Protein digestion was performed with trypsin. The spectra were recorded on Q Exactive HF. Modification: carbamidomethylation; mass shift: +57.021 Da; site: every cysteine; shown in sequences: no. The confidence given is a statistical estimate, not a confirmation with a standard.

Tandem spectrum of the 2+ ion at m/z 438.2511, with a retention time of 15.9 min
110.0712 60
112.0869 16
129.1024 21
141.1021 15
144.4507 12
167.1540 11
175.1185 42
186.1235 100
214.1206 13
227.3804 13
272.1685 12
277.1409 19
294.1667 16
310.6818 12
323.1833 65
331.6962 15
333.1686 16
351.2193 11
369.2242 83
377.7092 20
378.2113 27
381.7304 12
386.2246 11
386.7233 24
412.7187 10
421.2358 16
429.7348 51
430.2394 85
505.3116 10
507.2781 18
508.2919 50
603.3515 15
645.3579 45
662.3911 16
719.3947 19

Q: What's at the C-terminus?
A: R, that is, arginine.

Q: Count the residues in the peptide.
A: The peptide has 7 residues.

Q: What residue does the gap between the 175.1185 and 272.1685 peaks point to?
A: The step is 97.0500; proline (P) has residue mass 97.0528 and matches it.

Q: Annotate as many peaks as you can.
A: a2 at 186.1235; y3 at 369.2242; a3 at 323.1833; imm. H at 110.0712; precursor-NH3 2+ at 429.7348; y4-NH3 at 508.2919; y5-NH3 at 645.3579; y1 at 175.1185; b4 at 507.2781; int. HR at 294.1667; y5 at 662.3911; b3-H2O at 333.1686; imm. R-NH3 at 112.0869; y5 2+ at 331.6962; b2 at 214.1206; y2 at 272.1685

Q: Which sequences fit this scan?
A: NVHRPPR [95%]

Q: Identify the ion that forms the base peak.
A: Identity of m/z 186.1235: a2 - the first 2 residues (NV), charge 1+, minus CO.

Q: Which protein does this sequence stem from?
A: ADP-ribosylation factor-related protein 1 (ARFRP1, Q13795), residues 190 to 196.

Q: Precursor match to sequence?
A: Theoretical m/z 438.2516; mass error -1.1 ppm.

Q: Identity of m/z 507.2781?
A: m/z 507.2781: b4, the first 4 residues (NVHR), charge 1+.